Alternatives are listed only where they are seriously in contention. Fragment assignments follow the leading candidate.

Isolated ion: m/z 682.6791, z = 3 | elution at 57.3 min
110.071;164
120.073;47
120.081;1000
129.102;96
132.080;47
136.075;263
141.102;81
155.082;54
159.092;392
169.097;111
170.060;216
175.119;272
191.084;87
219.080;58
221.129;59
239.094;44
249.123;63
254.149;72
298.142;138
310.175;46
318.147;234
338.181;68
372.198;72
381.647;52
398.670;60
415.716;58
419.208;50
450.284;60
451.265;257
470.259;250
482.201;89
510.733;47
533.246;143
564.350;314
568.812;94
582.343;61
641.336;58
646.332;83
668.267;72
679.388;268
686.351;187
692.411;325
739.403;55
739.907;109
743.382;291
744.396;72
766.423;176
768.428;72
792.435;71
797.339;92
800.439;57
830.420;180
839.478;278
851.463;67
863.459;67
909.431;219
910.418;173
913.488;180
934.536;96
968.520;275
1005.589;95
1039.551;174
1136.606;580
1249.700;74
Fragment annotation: y1 (175.119); y2 (338.181); y3 (451.265); y4 (564.350); y5 (692.411); y6 (839.478); y7 (968.520); y8 (1039.551); y9 (1136.606); y9^2+ (568.812); y10 (1249.700); b5 (668.267); b6^2+ (398.670); b7 (909.431); y13-H2O^2+ (792.435); int(PA-CO) (141.102); int(PA) (169.097); int(PAE) (298.142); int(QESH) (482.201); int(PAEFQL) (686.351); imm H (110.071); imm F (120.081); imm Y (136.075); imm W (159.092)
Plausible peptides:
1. WQESHQLPAEFQLLYR picked at isotope +1, good, 90%
Mods: none; Elemental formula: C95H137N25O26; Calculated monoisotopic mass: 2044.0167 Da; Intensity explained: 57%; Backbone bonds with an ion: 11 of 15; Protein's organism: Homo sapiens; Order not fixed by the main ion series: W1-H5

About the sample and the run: Sample: Homo sapiens. Proteins were proteolysed with trypsin. MS2 fragmentation method: HCD.